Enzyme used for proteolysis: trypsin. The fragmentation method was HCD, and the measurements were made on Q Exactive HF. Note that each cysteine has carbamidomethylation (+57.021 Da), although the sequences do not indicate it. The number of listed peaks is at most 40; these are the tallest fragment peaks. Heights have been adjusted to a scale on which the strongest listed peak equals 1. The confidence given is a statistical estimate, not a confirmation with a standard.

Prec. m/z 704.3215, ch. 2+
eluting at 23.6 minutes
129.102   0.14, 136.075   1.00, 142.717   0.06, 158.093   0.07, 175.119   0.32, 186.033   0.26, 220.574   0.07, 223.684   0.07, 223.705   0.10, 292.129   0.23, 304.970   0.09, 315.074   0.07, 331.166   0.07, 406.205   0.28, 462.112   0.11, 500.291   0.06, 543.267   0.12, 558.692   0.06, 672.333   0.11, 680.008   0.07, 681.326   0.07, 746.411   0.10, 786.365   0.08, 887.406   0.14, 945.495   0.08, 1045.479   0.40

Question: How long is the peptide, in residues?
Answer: Length: 14 residues.

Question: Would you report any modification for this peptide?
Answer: No modification to report.

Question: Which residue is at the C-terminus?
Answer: R, that is, arginine.

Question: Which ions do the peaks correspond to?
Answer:
136.08 Y immonium
158.09 y(1)-NH3
175.12 y(1)
292.13 b(3)
406.21 y(4)
543.27 y(5)
786.37 y(7)
887.41 y(8)
1045.48 y(10)

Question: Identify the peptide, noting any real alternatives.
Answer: GAYAGTTGWHGSSR 99%

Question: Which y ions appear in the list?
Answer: y1, y4, y5, y7, y8 and y10.

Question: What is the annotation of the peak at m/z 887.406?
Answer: What appears at m/z 887.406 is y(8), namely the last 8 residues (TGWHGSSR), charge 1+.